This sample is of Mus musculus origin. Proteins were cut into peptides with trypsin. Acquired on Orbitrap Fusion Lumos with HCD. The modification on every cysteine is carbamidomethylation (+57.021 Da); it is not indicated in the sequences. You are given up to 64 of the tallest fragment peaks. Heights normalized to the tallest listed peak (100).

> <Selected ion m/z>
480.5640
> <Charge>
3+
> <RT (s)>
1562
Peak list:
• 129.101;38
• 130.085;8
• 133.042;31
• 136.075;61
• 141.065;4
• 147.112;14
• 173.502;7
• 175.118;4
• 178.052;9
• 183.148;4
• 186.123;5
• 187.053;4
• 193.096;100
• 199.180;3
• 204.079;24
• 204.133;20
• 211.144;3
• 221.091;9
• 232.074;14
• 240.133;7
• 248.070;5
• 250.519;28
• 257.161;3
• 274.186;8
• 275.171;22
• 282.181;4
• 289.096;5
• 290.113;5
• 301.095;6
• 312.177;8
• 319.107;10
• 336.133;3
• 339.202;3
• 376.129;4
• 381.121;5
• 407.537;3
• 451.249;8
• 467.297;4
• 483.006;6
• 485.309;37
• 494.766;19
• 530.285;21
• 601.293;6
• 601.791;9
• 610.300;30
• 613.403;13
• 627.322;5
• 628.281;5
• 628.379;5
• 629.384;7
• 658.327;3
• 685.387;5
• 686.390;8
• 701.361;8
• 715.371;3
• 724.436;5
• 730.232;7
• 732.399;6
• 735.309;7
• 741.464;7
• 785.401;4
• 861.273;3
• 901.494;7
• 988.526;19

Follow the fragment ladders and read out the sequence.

A neutral mass of 1438.670 Da follows from the precursor at m/z 480.5640 with charge 3+.

y ions read from the C-terminal end; the starting point is water plus a proton (19.018):
y1 147.112: +128.094 = K
y2 204.133: +57.021 = G
y3 275.171: +71.038 = A
y5 485.309: +210.138 = a gap (could be L/I + P, in either order)
y6 613.403: +128.094 = K
y7 741.464: +128.061 = Q
y8 901.494: +160.030 = C(+57.02)
y9 988.526: +87.032 = S
MH+ minus the last y ion: 451.15 = an unread stretch

From a start of one proton (1.007), the b ions read from the N-terminal end:
b2 221.091: +220.084 = a gap (could be G + Y, in either order)
b3 381.121: +160.030 = C(+57.02)

The complement of y 988.526 lies 71.04 from b 381.121: A

That gives [220.084 Da]CASCQK[210.138 Da]AGK; these steps do not settle the rest.

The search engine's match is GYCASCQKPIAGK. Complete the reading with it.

GY weighs 220.085, for the gap of 220.084.
PI weighs 210.137, for the gap of 210.138.
Its calculated mass is 1438.670 Da, and the precursor gives 1438.670.

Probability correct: 99%
Explained peaks: 129.101 -> y1-H2O; 130.085 -> y1-NH3; 133.042 -> imm(C(cam)); 136.075 -> imm(Y); 147.112 -> y1; 183.148 -> int(PI-CO); 186.123 -> y2-H2O; 193.096 -> a2; 204.079 -> int(CA-CO); 204.133 -> y2; 211.144 -> int(PI); 221.091 -> b2; 232.074 -> int(CA); 248.070 -> int(SC); 257.161 -> y3-H2O; 275.171 -> y3; 282.181 -> int(PIA); 289.096 -> int(CQ); 301.095 -> int(CAS-H2O); 319.107 -> int(CAS); 339.202 -> int(PIAG); 376.129 -> int(SCQ); 381.121 -> b3; 451.249 -> y8^2; 467.297 -> int(QKPI); 485.309 -> y5; 494.766 -> y9^2; 530.285 -> y10^2; 601.293 -> y11-H2O^2; 601.791 -> y11-NH3^2; 610.300 -> y11^2; 613.403 -> y6; 724.436 -> y7-NH3; 741.464 -> y7; 901.494 -> y8; 988.526 -> y9